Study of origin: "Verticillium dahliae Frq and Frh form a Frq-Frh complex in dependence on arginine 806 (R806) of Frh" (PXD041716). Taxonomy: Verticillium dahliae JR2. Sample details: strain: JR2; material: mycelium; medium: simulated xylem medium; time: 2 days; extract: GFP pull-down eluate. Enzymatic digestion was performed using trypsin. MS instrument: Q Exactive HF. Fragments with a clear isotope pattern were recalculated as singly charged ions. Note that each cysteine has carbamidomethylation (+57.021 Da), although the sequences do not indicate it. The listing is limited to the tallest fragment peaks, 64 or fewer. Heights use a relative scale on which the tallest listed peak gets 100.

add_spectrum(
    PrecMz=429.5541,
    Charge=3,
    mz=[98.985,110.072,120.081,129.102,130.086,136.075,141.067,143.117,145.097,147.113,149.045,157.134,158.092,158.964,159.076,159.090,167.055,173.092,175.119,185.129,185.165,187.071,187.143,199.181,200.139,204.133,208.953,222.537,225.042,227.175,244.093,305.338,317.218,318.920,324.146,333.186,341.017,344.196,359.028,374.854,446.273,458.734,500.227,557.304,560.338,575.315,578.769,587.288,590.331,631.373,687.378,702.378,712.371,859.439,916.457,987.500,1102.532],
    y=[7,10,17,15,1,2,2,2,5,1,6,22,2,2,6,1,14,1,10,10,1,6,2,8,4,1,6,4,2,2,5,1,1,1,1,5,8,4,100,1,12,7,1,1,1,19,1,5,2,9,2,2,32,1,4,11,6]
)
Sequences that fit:
1. LADAGFHELSAR: 99%
Theoretical neutral mass: 1285.6415 Da; Matched intensity: 47%; Bonds covered: 10 of 11; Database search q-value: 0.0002; Organism: Verticillium dahliae; Precursor neutral mass: 1285.640 Da
Fragment matches: y1 175.119, y3 333.186, y4 446.273, y5 575.315, y6 712.371, y7 859.439, y8 916.457, y8(2+) 458.734, y9 987.500, y10 1102.532, y11(2+) 587.288, b2 185.129, y1-NH3 158.092, y5-H2O 557.304, y11-NH3(2+) 578.769, a2 157.134, internal-SA-H2O 141.067, internal-SA 159.076, internal-AD 187.071, internal-DAG 244.093, imm H 110.072, imm F 120.081